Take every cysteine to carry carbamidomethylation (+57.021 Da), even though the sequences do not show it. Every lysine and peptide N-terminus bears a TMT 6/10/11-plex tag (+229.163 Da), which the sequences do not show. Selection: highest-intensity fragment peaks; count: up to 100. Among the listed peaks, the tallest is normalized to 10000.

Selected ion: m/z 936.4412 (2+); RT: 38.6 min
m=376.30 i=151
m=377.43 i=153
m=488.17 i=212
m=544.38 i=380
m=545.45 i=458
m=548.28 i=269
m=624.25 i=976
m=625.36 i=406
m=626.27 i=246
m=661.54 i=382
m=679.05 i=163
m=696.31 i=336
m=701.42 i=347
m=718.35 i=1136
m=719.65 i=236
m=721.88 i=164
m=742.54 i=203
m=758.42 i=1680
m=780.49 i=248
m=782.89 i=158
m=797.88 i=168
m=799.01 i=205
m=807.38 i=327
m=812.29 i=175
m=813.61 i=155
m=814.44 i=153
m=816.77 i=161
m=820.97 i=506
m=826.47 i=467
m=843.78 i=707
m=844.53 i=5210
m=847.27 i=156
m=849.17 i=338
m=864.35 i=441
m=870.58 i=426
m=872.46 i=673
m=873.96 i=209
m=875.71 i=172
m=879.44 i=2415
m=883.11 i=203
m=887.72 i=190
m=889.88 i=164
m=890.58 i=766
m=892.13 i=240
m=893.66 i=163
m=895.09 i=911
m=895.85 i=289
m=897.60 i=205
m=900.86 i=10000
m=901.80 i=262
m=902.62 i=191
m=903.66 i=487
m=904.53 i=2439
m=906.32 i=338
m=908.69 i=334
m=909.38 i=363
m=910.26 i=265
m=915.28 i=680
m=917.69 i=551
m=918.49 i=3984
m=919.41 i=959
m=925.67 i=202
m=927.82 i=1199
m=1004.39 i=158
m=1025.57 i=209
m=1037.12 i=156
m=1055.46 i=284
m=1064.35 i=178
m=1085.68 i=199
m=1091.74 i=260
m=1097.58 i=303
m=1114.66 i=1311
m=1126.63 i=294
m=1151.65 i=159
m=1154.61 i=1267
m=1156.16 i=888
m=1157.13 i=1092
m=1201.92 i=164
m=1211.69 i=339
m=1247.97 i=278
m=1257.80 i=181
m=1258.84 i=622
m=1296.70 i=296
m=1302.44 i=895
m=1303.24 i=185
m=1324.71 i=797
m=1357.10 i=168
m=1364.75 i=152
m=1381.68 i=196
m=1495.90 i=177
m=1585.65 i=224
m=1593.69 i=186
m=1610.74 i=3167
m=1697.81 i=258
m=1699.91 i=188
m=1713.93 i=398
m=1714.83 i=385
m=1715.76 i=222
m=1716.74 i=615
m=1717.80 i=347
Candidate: GGGGGQDN(-17.03)GLEGLGNDSR (0.45)
Observed mass: 1870.868 Da
Peak identities: 1610.74: b16; 758.42: b7; 1114.66: y11; 1154.61: b11; 927.82: p-H2O²⁺; 718.35: y7; 1324.71: b13; 701.42: y7-NH3; 1211.69: b12; 1097.58: y11-NH3; 1296.70: a13; 1126.63: a11; 548.28: y5; 1697.81: b17; 1585.65: y17; 1025.57: b10; 1381.68: b14

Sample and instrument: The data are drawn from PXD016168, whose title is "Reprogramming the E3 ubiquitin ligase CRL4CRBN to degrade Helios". The sample was taken from Homo sapiens. Conditions of this sample: run type: fraction series; strain: Jurkat; material: cells; health: T-cell acute lymphoblastic leukemia cell line; time: 4 hours; tmt channels: vehicle (DMSO) x3, ALV1 1 µM, ALV2 1 µM; fraction: 17. Digestion: trypsin. Instrument: Orbitrap Fusion Lumos; fragmentation: CID. The fragment scans are low resolution (about ±0.5 m/z).